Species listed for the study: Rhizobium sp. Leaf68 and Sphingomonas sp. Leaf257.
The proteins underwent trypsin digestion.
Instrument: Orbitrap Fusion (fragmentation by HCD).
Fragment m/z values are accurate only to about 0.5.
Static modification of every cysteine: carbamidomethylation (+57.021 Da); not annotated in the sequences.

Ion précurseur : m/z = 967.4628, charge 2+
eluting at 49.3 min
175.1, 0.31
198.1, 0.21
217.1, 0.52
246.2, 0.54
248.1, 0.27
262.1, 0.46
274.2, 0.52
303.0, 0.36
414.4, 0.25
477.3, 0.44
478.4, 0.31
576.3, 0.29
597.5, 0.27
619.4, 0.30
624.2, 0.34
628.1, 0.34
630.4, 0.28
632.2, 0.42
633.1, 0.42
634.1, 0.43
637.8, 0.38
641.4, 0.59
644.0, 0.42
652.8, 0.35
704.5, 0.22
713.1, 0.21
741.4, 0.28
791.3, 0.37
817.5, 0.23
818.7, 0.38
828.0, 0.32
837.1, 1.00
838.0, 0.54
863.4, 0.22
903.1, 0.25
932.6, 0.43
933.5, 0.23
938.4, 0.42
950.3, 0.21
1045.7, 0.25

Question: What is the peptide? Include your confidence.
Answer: M[Oxidation]NPDGTEQIDLQVTQTK
Estimated confidence: 99%

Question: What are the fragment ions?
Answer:
837.1	y15++
262.1	b2
477.3	y4
932.6	y8
632.2	b6
576.3	y5
248.1	y2
1045.7	y9
933.5	y8 isotope
817.5	y7
704.5	y6

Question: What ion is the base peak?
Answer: The ion y15++ gives the peak at m/z 837.1; it corresponds to the last 15 residues (PDGTEQIDLQVTQTK), charge 2+.